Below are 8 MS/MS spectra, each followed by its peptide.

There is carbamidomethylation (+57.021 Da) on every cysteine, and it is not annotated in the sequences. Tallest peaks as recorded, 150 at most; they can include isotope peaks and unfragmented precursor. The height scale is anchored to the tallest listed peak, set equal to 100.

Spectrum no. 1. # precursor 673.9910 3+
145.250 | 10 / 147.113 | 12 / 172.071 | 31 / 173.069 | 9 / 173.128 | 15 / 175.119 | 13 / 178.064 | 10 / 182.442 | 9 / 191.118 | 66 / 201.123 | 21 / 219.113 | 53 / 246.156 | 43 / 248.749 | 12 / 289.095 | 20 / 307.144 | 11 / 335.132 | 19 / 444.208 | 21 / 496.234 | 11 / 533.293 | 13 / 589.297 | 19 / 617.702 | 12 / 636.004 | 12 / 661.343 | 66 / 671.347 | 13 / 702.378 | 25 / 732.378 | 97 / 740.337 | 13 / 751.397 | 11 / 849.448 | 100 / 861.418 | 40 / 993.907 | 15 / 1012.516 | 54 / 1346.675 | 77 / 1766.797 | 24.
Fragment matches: 173.128 a2, 175.119 y1, 201.123 b2, 444.208 b5, 661.343 y6, 671.347 b7, 732.378 y7, 861.418 y8
Top candidate: ISGADINSICQEAGMQAVR
Confidence in the match: good
Precursor error: -0.1 ppm
Backbone bonds with an ion: 7 of 18
Source protein: Probable 26S proteasome regulatory subunit 6B (rpt-3, P46502)
Taxon: Caenorhabditis elegans

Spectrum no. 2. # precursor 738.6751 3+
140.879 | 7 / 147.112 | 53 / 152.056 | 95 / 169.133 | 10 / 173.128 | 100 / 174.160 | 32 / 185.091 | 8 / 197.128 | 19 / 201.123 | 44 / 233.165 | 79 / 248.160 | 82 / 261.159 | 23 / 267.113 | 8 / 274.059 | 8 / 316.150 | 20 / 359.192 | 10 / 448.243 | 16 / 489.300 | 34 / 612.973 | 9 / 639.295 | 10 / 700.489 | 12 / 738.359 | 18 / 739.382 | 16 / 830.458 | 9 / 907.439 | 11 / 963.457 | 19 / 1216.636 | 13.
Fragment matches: 147.112 y1, 169.133 internal-PV-28, 173.128 a2, 197.128 internal-PV, 201.123 b2, 248.160 y2, 316.150 b3, 359.192 y3-18, 448.243 y4, 963.457 y9
Top candidate: SIDPVYQAM[Oxidation]ETSEAEVAETK
Confidence in the match: good
Precursor error: -0.5 ppm
Backbone bonds with an ion: 6 of 19
Source protein: E3 ubiquitin-protein ligase RBBP6 (rbpl-1, O62235)
Taxon: Caenorhabditis elegans

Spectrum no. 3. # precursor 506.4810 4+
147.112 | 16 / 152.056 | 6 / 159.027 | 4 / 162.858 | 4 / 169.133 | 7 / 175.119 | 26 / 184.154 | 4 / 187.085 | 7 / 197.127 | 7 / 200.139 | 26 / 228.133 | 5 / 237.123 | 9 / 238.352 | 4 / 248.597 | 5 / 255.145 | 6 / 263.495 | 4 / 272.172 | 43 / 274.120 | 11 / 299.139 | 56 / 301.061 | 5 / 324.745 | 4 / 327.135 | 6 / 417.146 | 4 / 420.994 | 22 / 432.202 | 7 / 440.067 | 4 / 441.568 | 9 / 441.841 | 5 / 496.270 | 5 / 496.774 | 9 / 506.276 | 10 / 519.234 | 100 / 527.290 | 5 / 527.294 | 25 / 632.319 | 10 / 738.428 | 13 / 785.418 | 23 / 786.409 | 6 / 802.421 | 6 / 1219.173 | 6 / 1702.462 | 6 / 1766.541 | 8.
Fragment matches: 175.119 y1, 255.145 y2-17, 272.172 y2, 299.139 a2, 327.135 b2, 432.202 y3, 519.234 y4, 632.319 y5, 802.421 y7
Top candidate: YYTYDNTHYAVISCPR
Confidence in the match: good
Precursor error: +0.4 ppm
Backbone bonds with an ion: 7 of 15
Source protein: Candidate secreted effector protein (y62h9a.3, Q9XWT5)
Taxon: Caenorhabditis elegans

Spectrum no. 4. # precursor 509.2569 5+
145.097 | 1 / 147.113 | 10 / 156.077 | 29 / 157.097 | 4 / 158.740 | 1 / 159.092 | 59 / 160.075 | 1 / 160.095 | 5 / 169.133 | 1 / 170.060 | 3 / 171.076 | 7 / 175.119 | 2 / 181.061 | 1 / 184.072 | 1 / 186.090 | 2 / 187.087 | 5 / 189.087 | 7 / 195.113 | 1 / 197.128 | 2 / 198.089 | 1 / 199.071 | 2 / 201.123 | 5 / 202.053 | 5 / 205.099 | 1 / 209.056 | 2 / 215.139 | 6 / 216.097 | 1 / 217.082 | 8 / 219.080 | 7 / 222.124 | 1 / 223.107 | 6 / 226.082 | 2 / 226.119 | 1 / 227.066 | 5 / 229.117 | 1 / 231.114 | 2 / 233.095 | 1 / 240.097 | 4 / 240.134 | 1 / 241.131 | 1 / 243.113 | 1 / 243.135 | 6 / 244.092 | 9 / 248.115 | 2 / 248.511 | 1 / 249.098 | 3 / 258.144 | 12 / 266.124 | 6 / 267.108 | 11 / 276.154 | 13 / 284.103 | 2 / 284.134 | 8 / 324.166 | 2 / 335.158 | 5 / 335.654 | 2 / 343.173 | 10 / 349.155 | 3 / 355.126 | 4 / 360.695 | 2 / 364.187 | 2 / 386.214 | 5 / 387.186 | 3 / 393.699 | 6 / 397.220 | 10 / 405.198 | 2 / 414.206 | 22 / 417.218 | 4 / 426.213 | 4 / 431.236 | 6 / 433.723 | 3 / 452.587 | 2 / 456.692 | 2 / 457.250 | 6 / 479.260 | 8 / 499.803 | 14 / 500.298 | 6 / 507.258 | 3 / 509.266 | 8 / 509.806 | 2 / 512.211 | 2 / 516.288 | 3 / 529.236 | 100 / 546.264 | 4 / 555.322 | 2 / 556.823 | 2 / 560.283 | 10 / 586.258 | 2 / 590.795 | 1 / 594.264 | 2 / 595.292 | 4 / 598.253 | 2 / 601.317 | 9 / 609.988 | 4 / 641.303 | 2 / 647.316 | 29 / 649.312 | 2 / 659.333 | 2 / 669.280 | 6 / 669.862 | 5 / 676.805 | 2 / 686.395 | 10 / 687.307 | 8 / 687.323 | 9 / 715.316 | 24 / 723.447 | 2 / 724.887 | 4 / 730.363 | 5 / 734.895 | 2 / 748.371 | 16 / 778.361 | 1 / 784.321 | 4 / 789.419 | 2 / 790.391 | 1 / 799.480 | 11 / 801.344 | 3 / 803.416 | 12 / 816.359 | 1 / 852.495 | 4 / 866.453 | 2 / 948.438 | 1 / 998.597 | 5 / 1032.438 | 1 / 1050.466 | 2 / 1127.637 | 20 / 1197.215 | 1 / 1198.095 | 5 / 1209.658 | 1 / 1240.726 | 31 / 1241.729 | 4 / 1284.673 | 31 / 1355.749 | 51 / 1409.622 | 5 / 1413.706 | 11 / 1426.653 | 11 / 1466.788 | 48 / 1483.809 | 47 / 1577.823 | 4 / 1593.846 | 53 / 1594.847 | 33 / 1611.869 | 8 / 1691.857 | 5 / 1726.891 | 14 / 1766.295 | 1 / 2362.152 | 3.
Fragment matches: 147.113 y1, 159.092 imm. W, 160.095 imm. W isotope, 169.133 internal-PV-28, 189.087 internal-TD-28, 197.128 internal-PV, 199.071 internal-TD-18, 201.123 internal-DL-28, 215.139 internal-LE-28, 216.097 internal-DQ-28, 217.082 internal-TD, 229.117 internal-DL, 243.135 internal-LE, 244.092 internal-DQ, 258.144 y2-18, 276.154 y2, 343.173 b3, 349.155 b6-18^2, 386.214 a4, 387.186 y3-18, 405.198 y3, 414.206 b4, 452.587 y11^3, 499.803 y8^2, 512.211 b5-17, 529.236 b5, 555.322 y9-18^2, 594.264 b10^2, 601.317 y5, 609.988 y15^3, 669.862 y11-17^2, 687.323 a6, 715.316 b6, 816.359 b7, 998.597 y8, 1127.637 y9, 1240.726 y10, 1241.729 y10 isotope, 1355.749 y11, 1466.788 y12-17, 1483.809 y12, 1593.846 y13-18, 1594.847 y13-18 isotope, 1611.869 y13, 1726.891 y14
Top candidate: REGADWTDQQDLELRKPVEEK
Confidence in the match: firm
Precursor error: +0.9 ppm
Backbone bonds with an ion: 15 of 20
Source protein: Probable methylcrotonoyl-CoA carboxylase beta chain, mitochondrial (mccc-2, P34385)
Taxon: Caenorhabditis elegans

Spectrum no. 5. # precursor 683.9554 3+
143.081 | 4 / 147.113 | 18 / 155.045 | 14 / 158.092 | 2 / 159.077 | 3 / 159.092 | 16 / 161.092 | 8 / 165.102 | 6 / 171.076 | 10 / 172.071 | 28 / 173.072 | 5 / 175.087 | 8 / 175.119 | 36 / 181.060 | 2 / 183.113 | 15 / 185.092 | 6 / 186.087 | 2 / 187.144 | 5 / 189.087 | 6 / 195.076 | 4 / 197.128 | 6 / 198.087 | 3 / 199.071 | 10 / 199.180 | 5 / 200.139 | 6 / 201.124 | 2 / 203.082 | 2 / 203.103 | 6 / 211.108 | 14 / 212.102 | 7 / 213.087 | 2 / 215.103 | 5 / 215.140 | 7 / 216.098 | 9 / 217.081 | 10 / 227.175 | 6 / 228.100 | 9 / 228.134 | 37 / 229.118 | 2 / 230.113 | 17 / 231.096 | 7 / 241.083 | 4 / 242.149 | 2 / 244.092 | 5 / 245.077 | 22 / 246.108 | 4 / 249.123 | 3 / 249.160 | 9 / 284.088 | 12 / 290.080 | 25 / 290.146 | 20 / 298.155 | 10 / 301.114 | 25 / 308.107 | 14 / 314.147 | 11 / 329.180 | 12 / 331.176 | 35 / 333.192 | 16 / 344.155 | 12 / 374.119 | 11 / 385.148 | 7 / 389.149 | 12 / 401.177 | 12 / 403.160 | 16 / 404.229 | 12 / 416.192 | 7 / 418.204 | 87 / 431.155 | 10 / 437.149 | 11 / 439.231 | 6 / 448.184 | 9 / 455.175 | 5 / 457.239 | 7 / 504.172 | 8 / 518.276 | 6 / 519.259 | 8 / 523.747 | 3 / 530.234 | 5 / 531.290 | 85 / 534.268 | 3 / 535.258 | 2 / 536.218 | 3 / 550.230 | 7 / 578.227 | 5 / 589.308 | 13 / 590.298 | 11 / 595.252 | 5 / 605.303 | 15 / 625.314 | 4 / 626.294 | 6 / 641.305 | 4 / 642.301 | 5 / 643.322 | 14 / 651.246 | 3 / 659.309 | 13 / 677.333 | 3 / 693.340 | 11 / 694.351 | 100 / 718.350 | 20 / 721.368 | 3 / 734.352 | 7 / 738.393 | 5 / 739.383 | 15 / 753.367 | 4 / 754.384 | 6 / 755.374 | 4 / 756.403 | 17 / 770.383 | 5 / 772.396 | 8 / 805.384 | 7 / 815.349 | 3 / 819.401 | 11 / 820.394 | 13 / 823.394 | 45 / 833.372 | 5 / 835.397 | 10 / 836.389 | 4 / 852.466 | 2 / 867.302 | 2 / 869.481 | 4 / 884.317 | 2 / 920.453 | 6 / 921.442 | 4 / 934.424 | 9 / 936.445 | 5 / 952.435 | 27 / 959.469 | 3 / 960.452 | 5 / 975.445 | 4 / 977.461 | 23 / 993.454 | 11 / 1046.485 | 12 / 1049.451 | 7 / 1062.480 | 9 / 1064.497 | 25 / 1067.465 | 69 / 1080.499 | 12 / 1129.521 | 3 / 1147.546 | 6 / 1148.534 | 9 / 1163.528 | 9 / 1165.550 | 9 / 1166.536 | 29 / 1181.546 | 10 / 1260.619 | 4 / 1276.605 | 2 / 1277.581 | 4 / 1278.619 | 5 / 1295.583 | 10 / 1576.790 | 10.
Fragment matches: 155.045 b2-17, 158.092 y1-17, 172.071 b2, 175.119 y1, 201.124 internal-EV-28, 211.108 internal-EV-18, 215.103 internal-VD, 216.098 internal-NE-28, 217.081 internal-DE-28, 229.118 internal-EV, 242.149 internal-IQ, 244.092 internal-NE, 245.077 internal-DE, 284.088 b3-17, 290.080 internal-CE, 290.146 y2, 301.114 b3, 308.107 internal-FC, 374.119 internal-DEE, 389.149 internal-CEV, 401.177 y3-17, 418.204 y3, 431.155 b4-17, 437.149 internal-FCE, 448.184 b4, 455.175 internal-FFC, 504.172 internal-CEVD, 531.290 y4, 536.218 internal-FCEV, 578.227 b5-17, 595.252 b5, 694.351 y5, 805.384 y6-18, 823.394 y6, 867.302 b7-17, 884.317 b7, 934.424 y7-18, 952.435 y7, 1049.451 y8-18, 1067.465 y8, 1166.536 y9, 1295.583 y10
Top candidate: GNEFFCEVDEEYIQDR
Confidence in the match: firm
Precursor error: +1.1 ppm
Backbone bonds with an ion: 14 of 15
Source protein: Casein kinase II subunit beta (kin-10, P28548)
Taxon: Caenorhabditis elegans

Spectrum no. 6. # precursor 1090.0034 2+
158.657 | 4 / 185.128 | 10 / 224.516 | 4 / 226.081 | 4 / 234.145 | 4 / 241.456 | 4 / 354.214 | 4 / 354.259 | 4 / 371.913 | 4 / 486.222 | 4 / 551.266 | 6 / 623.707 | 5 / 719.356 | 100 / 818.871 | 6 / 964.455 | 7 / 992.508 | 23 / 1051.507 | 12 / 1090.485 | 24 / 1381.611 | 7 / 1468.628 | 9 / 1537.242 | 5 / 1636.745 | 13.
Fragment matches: 185.128 b2, 234.145 y2, 486.222 internal-PASTE, 551.266 y5, 719.356 y7, 818.871 y17^2, 964.455 y10, 1051.507 y11, 1381.611 y14, 1468.628 y15, 1636.745 y17
Top candidate: LAVDSGPASSDQSSSAPASTESK
Confidence in the match: good
Precursor error: -0.1 ppm
Backbone bonds with an ion: 9 of 22
Source protein: Uncharacterized protein (B0379.7, Q9U3S6)
Taxon: Caenorhabditis elegans

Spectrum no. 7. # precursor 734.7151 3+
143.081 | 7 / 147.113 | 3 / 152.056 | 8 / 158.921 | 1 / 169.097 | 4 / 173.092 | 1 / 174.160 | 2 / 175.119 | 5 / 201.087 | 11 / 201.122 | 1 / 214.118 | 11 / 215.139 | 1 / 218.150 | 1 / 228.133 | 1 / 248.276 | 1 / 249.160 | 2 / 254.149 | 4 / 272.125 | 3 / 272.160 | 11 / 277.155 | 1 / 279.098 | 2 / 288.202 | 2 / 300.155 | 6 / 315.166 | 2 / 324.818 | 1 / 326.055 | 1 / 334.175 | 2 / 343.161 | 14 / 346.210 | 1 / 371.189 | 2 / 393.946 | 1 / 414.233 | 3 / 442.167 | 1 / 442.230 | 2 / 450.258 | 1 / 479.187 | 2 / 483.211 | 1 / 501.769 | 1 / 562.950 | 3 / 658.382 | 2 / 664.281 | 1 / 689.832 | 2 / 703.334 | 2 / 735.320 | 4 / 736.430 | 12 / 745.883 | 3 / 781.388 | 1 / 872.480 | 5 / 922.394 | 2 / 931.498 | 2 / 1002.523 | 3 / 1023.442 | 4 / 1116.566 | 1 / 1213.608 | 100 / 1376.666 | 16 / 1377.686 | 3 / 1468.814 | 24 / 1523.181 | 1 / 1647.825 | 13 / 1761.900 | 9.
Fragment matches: 143.081 b2, 173.092 internal-AE-28, 175.119 y1, 201.087 internal-AE, 201.122 internal-LS, 214.118 b3, 249.160 internal-LY-28, 254.149 internal-LSA-18, 272.125 internal-AAE, 272.160 internal-LSA, 277.155 internal-LY, 288.202 y2, 300.155 internal-AEV, 315.166 a4, 343.161 b4, 414.233 a5, 442.230 b5, 479.187 internal-PDEH, 872.480 y7, 1116.566 y9, 1213.608 y10, 1376.666 y11, 1647.825 y14
Top candidate: AAAEVLSALYPDEHPHNVLR
Confidence in the match: firm
Precursor error: +0.3 ppm
Backbone bonds with an ion: 11 of 19
Source protein: Nuclear anchorage protein 1 (anc-1, Q9N4M4)
Taxon: Caenorhabditis elegans

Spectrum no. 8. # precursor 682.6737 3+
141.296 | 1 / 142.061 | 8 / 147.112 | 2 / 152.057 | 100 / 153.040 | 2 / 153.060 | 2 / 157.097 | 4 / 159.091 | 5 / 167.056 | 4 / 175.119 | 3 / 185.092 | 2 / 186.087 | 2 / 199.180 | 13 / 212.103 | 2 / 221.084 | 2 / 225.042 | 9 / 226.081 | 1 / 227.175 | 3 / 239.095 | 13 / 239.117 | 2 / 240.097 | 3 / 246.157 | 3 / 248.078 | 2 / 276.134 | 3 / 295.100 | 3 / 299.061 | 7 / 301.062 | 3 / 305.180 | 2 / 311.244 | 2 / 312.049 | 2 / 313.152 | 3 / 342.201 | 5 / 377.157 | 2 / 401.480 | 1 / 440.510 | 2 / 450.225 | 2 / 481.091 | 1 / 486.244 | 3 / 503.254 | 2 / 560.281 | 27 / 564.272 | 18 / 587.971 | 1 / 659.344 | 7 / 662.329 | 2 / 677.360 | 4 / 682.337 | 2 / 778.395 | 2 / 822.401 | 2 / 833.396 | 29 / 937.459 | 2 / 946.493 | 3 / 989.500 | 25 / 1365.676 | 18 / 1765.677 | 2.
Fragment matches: 175.119 y1, 199.180 a2, 227.175 b2, 313.152 internal-PNT, 342.201 b3, 450.225 y4, 486.244 y9-18^2, 564.272 y5, 659.344 y6-18, 677.360 y6, 989.500 y9
Top candidate: LIDLENNASSPNTLNSSTR
Confidence in the match: good
Precursor error: -1.6 ppm
Backbone bonds with an ion: 7 of 18
Source protein: PUM-HD domain-containing protein (puf-11, Q8IU00)
Taxon: Caenorhabditis elegans

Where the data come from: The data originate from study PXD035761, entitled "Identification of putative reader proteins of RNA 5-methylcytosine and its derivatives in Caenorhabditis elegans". The sample analysed here came from Caenorhabditis elegans. The sample was digested using trypsin. For these measurements the instrument was Q Exactive. Fragments with a clear isotope pattern were recalculated as singly charged ions.